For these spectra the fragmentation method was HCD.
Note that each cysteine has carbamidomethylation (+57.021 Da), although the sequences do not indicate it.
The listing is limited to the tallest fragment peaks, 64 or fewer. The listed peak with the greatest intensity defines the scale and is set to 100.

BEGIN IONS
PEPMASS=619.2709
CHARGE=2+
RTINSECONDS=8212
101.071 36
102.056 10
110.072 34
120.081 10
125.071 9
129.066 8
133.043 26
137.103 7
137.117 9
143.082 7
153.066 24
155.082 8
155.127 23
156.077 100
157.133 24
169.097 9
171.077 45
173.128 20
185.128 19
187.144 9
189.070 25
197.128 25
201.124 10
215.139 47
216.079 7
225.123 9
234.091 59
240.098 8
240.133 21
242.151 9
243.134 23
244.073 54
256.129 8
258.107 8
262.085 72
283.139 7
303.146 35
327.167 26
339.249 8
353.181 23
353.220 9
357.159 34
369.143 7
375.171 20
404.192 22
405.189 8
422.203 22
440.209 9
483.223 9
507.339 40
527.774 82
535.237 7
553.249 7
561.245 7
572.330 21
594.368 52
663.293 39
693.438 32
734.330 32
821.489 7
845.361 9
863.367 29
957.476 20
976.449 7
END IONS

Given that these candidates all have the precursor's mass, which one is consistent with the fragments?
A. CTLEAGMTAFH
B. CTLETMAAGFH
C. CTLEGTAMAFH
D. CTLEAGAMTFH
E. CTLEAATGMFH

Answer: D

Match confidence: very strong
Explained peaks:
mz,ion
156.077,y1
303.146,y2
404.192,y3
535.237,y4
663.293,y6
734.330,y7
863.367,y8
976.449,y9
262.085,b2
375.171,b3
845.361,y8-18
244.073,b2-18
357.159,b3-18
133.043,a1
234.091,a2
101.071,internal-AG-28
129.066,internal-AG
187.144,internal-TL-28
197.128,internal-TL-18
215.139,internal-TL
225.123,internal-LE-18
240.098,internal-EAG-18
243.134,internal-LE
258.107,internal-EAG
102.056,immonium E
110.072,immonium H
120.081,immonium F